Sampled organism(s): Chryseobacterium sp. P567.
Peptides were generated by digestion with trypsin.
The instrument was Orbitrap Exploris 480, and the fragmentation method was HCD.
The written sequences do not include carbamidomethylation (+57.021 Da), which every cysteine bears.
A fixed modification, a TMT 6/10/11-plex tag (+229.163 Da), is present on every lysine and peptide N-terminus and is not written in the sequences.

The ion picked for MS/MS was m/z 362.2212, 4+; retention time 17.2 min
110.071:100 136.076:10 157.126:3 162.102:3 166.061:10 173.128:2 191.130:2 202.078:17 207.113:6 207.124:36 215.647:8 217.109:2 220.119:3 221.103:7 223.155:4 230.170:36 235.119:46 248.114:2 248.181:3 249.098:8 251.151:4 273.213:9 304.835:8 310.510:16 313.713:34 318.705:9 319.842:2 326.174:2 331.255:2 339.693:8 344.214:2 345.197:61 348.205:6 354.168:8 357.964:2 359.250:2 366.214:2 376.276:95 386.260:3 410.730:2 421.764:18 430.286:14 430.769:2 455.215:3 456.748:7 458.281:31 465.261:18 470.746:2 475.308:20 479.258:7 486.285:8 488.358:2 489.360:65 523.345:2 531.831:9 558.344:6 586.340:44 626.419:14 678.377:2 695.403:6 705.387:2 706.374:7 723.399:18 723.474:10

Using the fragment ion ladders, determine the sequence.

A neutral mass of 1444.856 Da follows from the precursor at m/z 362.2212 with charge 4+.

Here is the y series, read from the C-terminus and starting from water plus a proton (19.018):
y1 376.276: +357.258 = K(+229.16)
y2 489.360: +113.084 = L/I
y3 626.419: +137.059 = H
y4 723.474: +97.055 = P
What remains between the final y ion and the whole peptide (MH+)? 722.39 = a gap that this step does not resolve

The b-ion series, read from the N-terminus, with a start of 1.007 (one proton):
b1 345.197: +344.190 = maybe D, after taking off the terminal +229.16
b2 458.281: +113.084 = L/I
b3 586.340: +128.059 = Q
b4 723.399: +137.059 = H

These singly charged ions give only part of the sequence: [gap 344.190]LQHPHLK. Each L may be isoleucine.

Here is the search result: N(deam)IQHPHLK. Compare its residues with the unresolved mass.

(tmt)-N(deam) weighs 344.190, for the gap of 344.190.
The peptide's calculated mass is 1444.856 Da.

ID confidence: 99%
Ion assignments:
imm H	110.071
y1	376.276
y2	489.360
b1	345.197
int(HP)	235.119
b3	586.340
intact tag	230.170
int(HP-28)	207.124
y3^2	313.713
b2	458.281
b4	723.399
a2	430.286
y3	626.419
y4	723.474
y6-17^2	486.285
b4-17	706.374
b6^2	479.258
a3	558.344
a4	695.403
int(PHL)	348.205
int(HL-28)	223.155
int(HL)	251.151
y5^2	430.769
b6^3	319.842
y1-17	359.250
precursor-17^4	357.964
b5^2	410.730
b6-17^2	470.746
b4-18	705.387